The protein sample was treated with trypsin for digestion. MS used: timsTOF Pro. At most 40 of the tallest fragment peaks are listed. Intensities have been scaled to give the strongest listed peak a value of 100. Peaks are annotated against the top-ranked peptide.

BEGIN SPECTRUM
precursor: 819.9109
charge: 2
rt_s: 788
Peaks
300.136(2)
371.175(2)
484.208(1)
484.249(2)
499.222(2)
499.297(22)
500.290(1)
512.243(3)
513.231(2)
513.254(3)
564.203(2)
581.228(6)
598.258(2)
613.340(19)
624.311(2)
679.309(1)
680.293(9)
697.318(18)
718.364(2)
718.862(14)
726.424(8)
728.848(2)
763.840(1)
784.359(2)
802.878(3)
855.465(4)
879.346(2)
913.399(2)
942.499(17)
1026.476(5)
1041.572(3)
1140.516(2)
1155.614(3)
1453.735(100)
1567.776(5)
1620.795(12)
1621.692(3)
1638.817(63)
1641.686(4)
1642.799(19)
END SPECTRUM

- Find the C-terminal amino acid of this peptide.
  It is arginine (R).

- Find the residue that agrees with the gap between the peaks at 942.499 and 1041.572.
  The distance between the peaks is 99.073, which fits the residue mass of valine (V), 99.068.

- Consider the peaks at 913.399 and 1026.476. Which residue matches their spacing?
  Difference 113.077, in line with leucine or isoleucine (L/I) (residue mass 113.084).

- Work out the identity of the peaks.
  499.297: y4 | 613.340: y5 +N | 726.424: y6 +I | 855.465: y7 +E | 942.499: y8 +S | 1041.572: y9 +V | 1155.614: y10 +N | 1453.735: y13 +PSN | 1567.776: y14 +N | 484.208: b5 | 598.258: b6 +N | 697.318: b7 +V | 784.359: b8 +S | 913.399: b9 +E | 1026.476: b10 +I | 1140.516: b11 +N | 718.364: y13-H2O++ | 718.862: y13-NH3++ | 581.228: b6-NH3 | 679.309: b7-H2O | 680.293: b7-NH3 | 1638.817: p | 512.243: int. PSNNV

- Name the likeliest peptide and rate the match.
  #1 ANPSNNVSEINPNLR [99%]